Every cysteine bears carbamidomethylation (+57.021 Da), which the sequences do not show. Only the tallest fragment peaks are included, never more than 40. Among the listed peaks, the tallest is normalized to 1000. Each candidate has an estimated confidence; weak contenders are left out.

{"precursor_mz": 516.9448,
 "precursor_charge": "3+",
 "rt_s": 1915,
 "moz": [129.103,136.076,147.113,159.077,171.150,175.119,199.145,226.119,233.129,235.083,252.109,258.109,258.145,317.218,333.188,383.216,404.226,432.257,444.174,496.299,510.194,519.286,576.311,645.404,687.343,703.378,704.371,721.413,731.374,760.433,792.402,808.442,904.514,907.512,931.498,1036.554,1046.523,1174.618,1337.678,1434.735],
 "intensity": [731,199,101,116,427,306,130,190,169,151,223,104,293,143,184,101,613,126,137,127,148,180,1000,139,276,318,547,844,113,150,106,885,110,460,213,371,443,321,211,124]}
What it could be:
1. VVDAQEVSPQLHAR - 99%
Molecular formula: C66H109N21O22 | Calculated mass: 1547.8056 Da | Error: +4.5 ppm | Share of listed intensity explained: 33% | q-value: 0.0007 | Observed mass: 1547.813 Da | Stretches of unproven order: D3-Q5, P9-Q10, H12-A13
Annotation: 808.442 = y7+, 721.413 = y6+, 907.512 = y8+, 171.150 = a2+, 1036.554 = y9+, 175.119 = y1+, 444.174 = internal DAQE, 199.145 = b2+, 496.299 = y4+, 383.216 = y3+

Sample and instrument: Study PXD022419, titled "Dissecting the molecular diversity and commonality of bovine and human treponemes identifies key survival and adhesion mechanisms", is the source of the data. Conditions of this sample: organism: Treponema phagedenis; material: cell pellet. Proteins were cut into peptides with trypsin. These spectra were measured on Q Exactive.